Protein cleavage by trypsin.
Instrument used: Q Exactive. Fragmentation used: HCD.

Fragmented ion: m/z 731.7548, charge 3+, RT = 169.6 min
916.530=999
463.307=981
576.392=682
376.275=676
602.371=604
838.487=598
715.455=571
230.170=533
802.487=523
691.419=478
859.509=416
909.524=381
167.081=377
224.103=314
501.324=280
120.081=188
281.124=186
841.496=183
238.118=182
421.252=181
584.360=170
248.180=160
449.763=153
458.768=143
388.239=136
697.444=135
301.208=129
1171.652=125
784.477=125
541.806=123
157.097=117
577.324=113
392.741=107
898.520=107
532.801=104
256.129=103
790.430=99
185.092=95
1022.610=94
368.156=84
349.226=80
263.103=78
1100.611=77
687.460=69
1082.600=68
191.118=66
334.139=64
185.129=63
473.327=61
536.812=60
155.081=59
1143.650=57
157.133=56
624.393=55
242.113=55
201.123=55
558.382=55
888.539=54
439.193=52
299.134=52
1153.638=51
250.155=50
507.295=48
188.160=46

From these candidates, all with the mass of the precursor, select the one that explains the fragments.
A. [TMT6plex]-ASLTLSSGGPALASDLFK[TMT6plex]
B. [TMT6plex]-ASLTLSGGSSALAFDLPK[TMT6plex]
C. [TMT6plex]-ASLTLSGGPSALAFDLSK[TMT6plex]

Choose C, [TMT6plex]-ASLTLSGGPSALAFDLSK[TMT6plex]. Matched ions (b and y): 12 for A, 10 for B and 17 for C.

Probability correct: 0.99
Marked peaks: imm(F) = 120.081 | int GP = 155.081 | int PS-CO = 157.097 | int AL-CO = 157.133 | int PS-H2O = 167.081 | int PS = 185.092 | int AL = 185.129 | int SL = 201.123 | int GPS-H2O = 224.103 | cleaved tag = 230.170 | int PSA-H2O = 238.118 | int GPS = 242.113 | int PSA = 256.129 | int FD = 263.103 | int SGGP = 299.134 | b1 = 301.208 | int AFD = 334.139 | y1 = 376.275 | b2 = 388.239 | y2 = 463.307 | a3 = 473.327 | b3 = 501.324 | y3-H2O = 558.382 | y3 = 576.392 | b4-H2O = 584.360 | b4 = 602.371 | a5 = 687.460 | y4 = 691.419 | b5-H2O = 697.444 | b5 = 715.455 | b6-H2O = 784.477 | b6 = 802.487 | y5 = 838.487 | b7-H2O = 841.496 | b7 = 859.509 | a8 = 888.539 | b8-H2O = 898.520 | y6 = 909.524 | b8 = 916.530 | y7 = 1022.610 | b10-H2O = 1082.600 | b10 = 1100.611 | a11 = 1143.650 | b11-H2O = 1153.638 | b11 = 1171.652